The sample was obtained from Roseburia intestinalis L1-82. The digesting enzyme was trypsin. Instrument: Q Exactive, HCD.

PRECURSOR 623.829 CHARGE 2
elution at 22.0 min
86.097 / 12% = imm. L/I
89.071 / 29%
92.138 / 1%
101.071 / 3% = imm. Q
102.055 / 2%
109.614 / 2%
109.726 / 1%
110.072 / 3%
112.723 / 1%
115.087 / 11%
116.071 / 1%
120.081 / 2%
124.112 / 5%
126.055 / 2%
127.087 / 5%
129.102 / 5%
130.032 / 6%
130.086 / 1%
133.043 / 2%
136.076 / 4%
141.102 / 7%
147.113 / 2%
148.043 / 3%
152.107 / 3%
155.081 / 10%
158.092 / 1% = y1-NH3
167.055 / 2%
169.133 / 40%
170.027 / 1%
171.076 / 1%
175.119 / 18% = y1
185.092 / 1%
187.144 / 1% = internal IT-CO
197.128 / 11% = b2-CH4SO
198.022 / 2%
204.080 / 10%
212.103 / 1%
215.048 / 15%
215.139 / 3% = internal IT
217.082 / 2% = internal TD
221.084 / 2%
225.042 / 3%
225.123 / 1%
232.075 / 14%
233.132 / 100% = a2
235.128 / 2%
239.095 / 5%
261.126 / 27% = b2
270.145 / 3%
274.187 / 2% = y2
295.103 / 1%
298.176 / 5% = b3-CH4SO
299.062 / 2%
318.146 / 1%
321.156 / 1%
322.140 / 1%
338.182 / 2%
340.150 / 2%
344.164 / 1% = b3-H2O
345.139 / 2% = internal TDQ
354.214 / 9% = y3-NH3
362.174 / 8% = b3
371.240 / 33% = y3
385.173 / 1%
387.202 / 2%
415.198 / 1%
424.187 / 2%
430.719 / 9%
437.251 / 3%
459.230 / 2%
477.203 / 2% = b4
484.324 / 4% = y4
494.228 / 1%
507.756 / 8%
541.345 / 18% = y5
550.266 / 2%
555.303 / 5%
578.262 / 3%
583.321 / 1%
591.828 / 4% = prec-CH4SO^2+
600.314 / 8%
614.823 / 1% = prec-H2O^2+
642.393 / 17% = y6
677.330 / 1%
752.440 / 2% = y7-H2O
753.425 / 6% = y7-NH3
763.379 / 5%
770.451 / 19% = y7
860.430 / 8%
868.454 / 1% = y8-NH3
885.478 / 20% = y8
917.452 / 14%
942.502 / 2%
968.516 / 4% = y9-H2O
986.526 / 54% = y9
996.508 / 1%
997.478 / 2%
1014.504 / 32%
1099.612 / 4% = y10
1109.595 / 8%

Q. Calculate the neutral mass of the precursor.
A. Multiplying (m/z − 1.00728) by 2 gives a neutral mass of 1245.643 Da.

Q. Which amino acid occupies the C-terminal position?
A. Arginine (R)

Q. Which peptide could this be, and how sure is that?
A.
  M[Oxidation]ITDQTGLPVR, probability 99%